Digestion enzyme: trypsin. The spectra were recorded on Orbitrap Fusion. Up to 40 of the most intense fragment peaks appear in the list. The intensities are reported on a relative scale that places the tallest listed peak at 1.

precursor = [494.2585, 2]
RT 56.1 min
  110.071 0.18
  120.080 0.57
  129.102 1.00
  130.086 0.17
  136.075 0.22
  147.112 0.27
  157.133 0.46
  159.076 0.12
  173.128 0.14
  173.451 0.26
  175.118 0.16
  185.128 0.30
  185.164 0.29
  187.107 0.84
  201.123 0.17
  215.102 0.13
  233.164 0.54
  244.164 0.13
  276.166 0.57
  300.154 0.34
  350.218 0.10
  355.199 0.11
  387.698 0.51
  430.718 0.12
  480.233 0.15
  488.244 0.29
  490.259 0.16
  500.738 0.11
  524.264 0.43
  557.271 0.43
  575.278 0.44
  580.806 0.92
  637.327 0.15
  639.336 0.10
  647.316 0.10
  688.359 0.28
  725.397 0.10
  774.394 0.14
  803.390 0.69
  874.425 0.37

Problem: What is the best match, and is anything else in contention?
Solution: IADLSPDTR (99%)

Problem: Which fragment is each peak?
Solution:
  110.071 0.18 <unassigned>
  120.080 0.57 <unassigned>
  129.102 1.00 <unassigned>
  130.086 0.17 <unassigned>
  136.075 0.22 <unassigned>
  147.112 0.27 <unassigned>
  157.133 0.46 <a_2>
  159.076 0.12 <unassigned>
  173.128 0.14 <unassigned>
  173.451 0.26 <unassigned>
  175.118 0.16 <y_1>
  185.128 0.30 <b_2>
  185.164 0.29 <unassigned>
  187.107 0.84 <unassigned>
  201.123 0.17 <unassigned>
  215.102 0.13 <unassigned>
  233.164 0.54 <unassigned>
  244.164 0.13 <unassigned>
  276.166 0.57 <y_2>
  300.154 0.34 <b_3>
  350.218 0.10 <unassigned>
  355.199 0.11 <unassigned>
  387.698 0.51 <unassigned>
  430.718 0.12 <unassigned>
  480.233 0.15 <unassigned>
  488.244 0.29 <y_4>
  490.259 0.16 <unassigned>
  500.738 0.11 <unassigned>
  524.264 0.43 <unassigned>
  557.271 0.43 <y_5-H2O>
  575.278 0.44 <y_5>
  580.806 0.92 <unassigned>
  637.327 0.15 <unassigned>
  639.336 0.10 <unassigned>
  647.316 0.10 <unassigned>
  688.359 0.28 <y_6>
  725.397 0.10 <unassigned>
  774.394 0.14 <unassigned>
  803.390 0.69 <y_7>
  874.425 0.37 <y_8>

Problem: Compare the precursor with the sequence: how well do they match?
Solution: Using the theoretical m/z of 494.2589, one obtains an error of -0.8 ppm.

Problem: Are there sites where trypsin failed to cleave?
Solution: No missed sites.

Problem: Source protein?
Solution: tRNA A37 threonylcarbamoyladenosine dehydratase (ABID13_002543, A0ABV2FXY3, Enterocloster citroniae), residues 85 to 93.

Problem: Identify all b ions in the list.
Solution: b2 and b3.